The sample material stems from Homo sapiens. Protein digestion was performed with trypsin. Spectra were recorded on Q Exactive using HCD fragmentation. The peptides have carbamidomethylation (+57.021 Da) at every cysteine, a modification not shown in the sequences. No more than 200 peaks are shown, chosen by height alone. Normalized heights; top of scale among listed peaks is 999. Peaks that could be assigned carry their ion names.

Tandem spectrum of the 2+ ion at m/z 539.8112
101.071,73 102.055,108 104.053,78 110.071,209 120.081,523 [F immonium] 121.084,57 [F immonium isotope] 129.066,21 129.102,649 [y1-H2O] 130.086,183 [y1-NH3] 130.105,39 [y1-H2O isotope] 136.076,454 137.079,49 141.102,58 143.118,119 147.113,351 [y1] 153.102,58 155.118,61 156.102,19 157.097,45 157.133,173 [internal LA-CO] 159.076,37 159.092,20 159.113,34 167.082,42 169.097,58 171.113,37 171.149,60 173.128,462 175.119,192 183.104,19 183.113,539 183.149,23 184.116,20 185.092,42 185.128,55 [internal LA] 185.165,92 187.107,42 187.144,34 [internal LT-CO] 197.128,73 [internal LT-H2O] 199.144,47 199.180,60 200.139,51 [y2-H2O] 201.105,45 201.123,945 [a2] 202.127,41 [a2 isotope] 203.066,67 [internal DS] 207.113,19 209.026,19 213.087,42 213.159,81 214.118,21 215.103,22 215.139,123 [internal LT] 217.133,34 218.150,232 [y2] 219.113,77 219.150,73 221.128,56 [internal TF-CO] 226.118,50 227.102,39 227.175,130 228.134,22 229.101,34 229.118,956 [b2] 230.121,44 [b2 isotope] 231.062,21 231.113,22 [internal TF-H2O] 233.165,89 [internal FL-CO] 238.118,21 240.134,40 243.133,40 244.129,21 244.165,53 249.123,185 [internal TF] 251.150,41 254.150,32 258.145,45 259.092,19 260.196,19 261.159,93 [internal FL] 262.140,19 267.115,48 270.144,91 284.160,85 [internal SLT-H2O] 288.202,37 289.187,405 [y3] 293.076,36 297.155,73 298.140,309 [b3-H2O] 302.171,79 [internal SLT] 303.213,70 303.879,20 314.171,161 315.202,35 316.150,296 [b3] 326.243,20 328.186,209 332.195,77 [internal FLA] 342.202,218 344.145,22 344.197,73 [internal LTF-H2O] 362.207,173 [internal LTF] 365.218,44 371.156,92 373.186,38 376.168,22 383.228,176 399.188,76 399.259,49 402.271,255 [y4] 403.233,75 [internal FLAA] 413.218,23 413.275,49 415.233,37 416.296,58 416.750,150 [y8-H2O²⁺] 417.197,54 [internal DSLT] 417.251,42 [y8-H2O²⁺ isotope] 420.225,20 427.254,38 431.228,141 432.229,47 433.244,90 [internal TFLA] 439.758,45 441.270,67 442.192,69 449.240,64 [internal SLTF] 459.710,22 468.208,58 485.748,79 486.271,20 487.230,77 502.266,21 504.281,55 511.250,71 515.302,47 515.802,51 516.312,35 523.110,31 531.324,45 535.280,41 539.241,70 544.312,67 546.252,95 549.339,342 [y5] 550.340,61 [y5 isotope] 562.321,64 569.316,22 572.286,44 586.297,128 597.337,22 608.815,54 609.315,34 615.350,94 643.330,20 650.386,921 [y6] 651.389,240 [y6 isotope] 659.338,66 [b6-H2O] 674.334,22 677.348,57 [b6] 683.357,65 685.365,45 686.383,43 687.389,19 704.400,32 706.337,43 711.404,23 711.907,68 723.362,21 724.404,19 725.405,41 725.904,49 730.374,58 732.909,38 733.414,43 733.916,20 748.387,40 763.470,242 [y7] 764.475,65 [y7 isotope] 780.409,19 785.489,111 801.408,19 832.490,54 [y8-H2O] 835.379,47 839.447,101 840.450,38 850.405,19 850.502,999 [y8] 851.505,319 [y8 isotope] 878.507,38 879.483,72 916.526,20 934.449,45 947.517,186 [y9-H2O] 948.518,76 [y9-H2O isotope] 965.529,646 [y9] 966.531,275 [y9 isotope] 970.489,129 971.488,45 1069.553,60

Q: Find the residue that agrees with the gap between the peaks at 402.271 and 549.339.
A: Gap: 147.068 | Match: phenylalanine (F) | Residue mass: 147.068

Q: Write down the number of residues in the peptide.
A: 10 amino acid residues.

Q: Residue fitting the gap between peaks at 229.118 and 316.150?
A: Difference 87.032, in line with serine (S) (residue mass 87.032).

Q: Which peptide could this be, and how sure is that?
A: LDSLTFLAAK, probability 0.99

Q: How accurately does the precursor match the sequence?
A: The calculated m/z equals 539.8108; accordingly, the error equals +0.8 ppm.

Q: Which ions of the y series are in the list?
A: y1, y2, y3, y4, y5, y6, y7, y8 and y9.

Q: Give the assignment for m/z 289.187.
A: For m/z 289.187, the assignment is y3: the last 3 residues (AAK), charge 1+.

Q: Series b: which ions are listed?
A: b2, b3 and b6.